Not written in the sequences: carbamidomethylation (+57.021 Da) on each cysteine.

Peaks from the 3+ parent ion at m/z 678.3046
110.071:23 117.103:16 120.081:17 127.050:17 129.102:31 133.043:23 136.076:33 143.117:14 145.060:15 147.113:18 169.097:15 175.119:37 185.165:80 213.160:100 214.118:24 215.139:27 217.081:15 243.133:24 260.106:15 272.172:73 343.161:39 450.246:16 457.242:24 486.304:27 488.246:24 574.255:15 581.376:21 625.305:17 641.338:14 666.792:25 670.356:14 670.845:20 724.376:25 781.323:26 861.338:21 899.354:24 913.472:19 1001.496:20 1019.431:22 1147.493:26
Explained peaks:
m/z 175.12: y1 +R
m/z 272.17: y2 +P
m/z 488.25: y4 +SE
m/z 625.31: y5 +H
m/z 1019.43: y8 +SCF
m/z 1147.49: y10 +GA
m/z 574.26: y10²⁺
m/z 666.79: y13²⁺ +GGA
m/z 781.32: y16²⁺ +GGN(+0.98)
m/z 861.34: y17²⁺ +C
m/z 213.16: b2 +VL
m/z 185.17: a2
m/z 217.08: internal-SE
m/z 260.11: internal-VC
m/z 110.07: Imm-H
m/z 120.08: Imm-F
m/z 133.04: Imm-C(cam)
Putative IDs:
1. VLVCGGN(+0.98)GGAGASCFHSEPR 0.95
Mods: deamidation on N7; Molecular formula: C83H129N27O29S2; Calculated mass: 2031.8891 Da; Error: +1.4 ppm; Intensity explained: 53%; Bonds covered: 10 of 19; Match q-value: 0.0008; From protein: Mitochondrial ribosome-associated GTPase 2 (MTG2, Q9H4K7); Position in protein: 78-97; Protein's organism: Homo sapiens; Order not fixed by the main ion series: V1-L2, G5-N7, G8-A10, G11-A12, S13-F15, S17-E18

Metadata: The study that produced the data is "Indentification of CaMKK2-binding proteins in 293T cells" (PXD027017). The sample was sourced from Homo sapiens. Conditions of this sample: strain: HEK293T; material: cells; genotype: Flag empty vector; treatment: pull-down control (Flag empty vector); extract: anti-Flag immunoprecipitate. The proteins were cleaved with trypsin. Mass spectrometer Q Exactive, fragmentation HCD.